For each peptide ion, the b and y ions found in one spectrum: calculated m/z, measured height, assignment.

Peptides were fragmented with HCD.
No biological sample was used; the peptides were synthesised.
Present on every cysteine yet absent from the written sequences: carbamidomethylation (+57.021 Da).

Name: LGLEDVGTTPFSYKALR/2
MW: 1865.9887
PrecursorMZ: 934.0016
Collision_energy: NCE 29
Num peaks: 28
171.113 70 b2
175.119 110 y1
284.197 130 b3
288.203 40 y2
359.240 120 y3
413.239 110 b4
487.335 70 y4
528.266 260 b5
620.838 60 y11^2+
627.335 130 b6
650.398 20 y5
670.372 120 y12^2+
684.356 40 b7
727.886 90 y13^2+
737.430 60 y6
785.404 60 b8
792.407 80 y14^2+
848.949 80 y15^2+
877.460 70 y16^2+
884.499 20 y7
886.452 40 b9
981.552 809 y8
1082.599 330 y9
1183.647 240 y10
1240.668 999 y11
1339.737 210 y12
1454.764 170 y13
1583.806 50 y14

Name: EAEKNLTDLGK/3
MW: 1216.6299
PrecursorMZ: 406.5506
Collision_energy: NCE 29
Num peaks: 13
147.113 300 y1
159.113 30 y3^2+
201.087 40 b2
204.134 999 y2
267.150 40 y5^2+
317.218 819 y3
432.245 979 y4
444.761 60 y8^2+
533.293 779 y5
544.801 40 y10^2+
646.377 90 y6
760.420 110 y7
888.515 10 y8

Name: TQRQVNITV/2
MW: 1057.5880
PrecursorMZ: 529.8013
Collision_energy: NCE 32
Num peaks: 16
118.086 110 y1
219.134 699 y2
230.114 60 b2
257.640 20 b4^2+
307.174 60 b5^2+
332.218 10 y3
364.196 470 b6^2+
386.215 70 b3
420.738 160 b7^2+
471.262 190 b8^2+
514.273 110 b4
613.342 290 b5
727.385 999 b6
829.489 60 y7
840.469 460 b7
941.516 70 b8